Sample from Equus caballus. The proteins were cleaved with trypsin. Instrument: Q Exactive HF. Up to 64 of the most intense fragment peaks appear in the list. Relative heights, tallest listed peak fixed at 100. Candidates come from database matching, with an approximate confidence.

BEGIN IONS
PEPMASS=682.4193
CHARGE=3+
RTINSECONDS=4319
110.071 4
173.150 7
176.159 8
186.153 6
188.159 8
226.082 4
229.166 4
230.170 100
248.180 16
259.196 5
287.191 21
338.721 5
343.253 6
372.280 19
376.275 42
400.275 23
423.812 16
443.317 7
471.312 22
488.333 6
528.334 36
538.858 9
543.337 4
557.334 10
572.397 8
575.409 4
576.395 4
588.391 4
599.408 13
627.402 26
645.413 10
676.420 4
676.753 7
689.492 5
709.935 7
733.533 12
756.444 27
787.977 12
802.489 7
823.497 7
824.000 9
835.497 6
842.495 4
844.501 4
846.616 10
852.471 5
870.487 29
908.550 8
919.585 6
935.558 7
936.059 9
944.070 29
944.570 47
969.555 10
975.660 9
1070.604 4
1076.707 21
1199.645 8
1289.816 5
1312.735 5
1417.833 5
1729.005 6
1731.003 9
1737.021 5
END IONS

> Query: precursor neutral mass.
The expression (m/z − 1.00728) × 3 evaluates to 2044.236 Da.

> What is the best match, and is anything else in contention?
[TMT6plex]-GLAGVENVTELK[TMT6plex]K[TMT6plex] (99%)

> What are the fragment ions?
230.17: whole tag | 259.20: a1 | 287.19: b1 | 372.28: a2 | 376.28: y1 | 400.28: b2 | 423.81: y3++ | 443.32: a3 | 471.31: b3 | 488.33: y4++ | 528.33: b4 | 538.86: y5++ | 588.39: y6++ | 599.41: a5 | 627.40: b5 | 645.41: y7++ | 676.42: precursor-H2O+++ | 676.75: precursor-NH3+++ | 709.94: y8++ | 733.53: y2 | 756.44: b6 | 787.98: y10++ | 823.50: y11++ | 824.00: y11++ 13C | 835.50: b12++ | 842.50: a7 | 846.62: y3 | 852.47: b7-H2O | 870.49: b7 | 969.56: b8 | 975.66: y4 | 1070.60: b9 | 1076.71: y5 | 1199.65: b10 | 1289.82: y7 | 1312.74: b11

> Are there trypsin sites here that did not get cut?
1; cleavage was missed after K12.

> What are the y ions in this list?
y1, y2, y3, y4, y5, y6, y7, y8, y10 and y11.

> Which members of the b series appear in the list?
b1, b2, b3, b4, b5, b6, b7, b8, b9, b10, b11 and b12.